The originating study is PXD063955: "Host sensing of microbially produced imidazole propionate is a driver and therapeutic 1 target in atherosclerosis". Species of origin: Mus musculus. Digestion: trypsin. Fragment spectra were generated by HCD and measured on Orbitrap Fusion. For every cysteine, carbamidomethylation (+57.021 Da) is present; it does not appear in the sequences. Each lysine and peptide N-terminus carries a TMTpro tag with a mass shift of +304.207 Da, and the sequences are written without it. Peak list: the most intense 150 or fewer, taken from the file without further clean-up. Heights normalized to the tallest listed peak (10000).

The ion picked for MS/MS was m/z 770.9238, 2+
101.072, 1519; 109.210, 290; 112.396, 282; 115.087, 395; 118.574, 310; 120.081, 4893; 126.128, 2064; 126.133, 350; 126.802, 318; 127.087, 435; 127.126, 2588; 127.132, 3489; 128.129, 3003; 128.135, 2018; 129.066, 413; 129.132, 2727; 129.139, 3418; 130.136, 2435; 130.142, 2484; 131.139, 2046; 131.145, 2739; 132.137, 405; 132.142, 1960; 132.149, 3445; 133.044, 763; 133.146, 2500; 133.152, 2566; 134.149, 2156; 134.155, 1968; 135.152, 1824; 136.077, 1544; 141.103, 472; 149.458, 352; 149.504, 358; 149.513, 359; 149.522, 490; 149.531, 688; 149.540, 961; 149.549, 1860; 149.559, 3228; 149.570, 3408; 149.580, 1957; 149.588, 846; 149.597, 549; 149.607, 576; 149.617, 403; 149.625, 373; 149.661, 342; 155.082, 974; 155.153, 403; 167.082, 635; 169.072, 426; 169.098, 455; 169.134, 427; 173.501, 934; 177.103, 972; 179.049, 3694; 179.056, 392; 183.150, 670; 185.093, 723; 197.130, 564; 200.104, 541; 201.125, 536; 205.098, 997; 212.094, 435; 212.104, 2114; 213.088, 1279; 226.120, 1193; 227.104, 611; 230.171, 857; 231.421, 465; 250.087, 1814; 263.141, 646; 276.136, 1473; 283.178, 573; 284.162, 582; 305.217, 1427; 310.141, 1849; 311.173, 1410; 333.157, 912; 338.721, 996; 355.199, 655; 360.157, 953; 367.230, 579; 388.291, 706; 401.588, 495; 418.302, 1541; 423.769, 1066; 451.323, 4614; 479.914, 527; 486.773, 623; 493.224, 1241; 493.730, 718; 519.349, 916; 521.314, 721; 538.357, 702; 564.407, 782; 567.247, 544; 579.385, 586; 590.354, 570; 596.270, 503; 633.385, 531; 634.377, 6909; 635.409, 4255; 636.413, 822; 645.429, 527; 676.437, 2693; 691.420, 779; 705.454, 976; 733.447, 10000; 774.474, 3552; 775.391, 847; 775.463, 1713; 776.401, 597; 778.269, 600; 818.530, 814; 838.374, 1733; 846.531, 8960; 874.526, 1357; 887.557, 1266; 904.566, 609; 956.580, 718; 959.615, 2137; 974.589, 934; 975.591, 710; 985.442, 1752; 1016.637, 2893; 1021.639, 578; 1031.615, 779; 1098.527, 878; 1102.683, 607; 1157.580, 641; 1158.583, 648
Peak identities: 179.049 y1, 250.087 y2, 418.302 b1, 519.349 b2, 634.377 b3, 733.447 b4, 846.531 b5, 959.615 b6, 1016.637 b7, 705.454 a4, 818.530 a5, 333.157 GFQ internal, 101.072 imm(Q), 120.081 imm(F), 133.044 imm(C(cam)), 305.217 tag ion, 126.128 reporter ion, 126.133 reporter ion, 127.126 reporter ion, 127.132 reporter ion, 128.129 reporter ion, 128.135 reporter ion, 129.132 reporter ion, 129.139 reporter ion, 130.136 reporter ion, 130.142 reporter ion, 131.139 reporter ion, 131.145 reporter ion, 132.137 reporter ion, 132.142 reporter ion, 132.149 reporter ion, 133.146 reporter ion, 133.152 reporter ion, 134.149 reporter ion, 134.155 reporter ion, 135.152 reporter ion
Suggested sequence: ITDVIIGFQAC
Reliability: secure
Also possible: n/a
Modified residues: only the fixed ones | Precursor error: +2.5 ppm | Explained intensity: 51% | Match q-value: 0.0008 | Source protein: Myosin-9 (Myh9, Q8VDD5) | Residues: 779-789 | Measured neutral mass: 1539.833 Da | Order not fixed by the main ion series: F8-Q9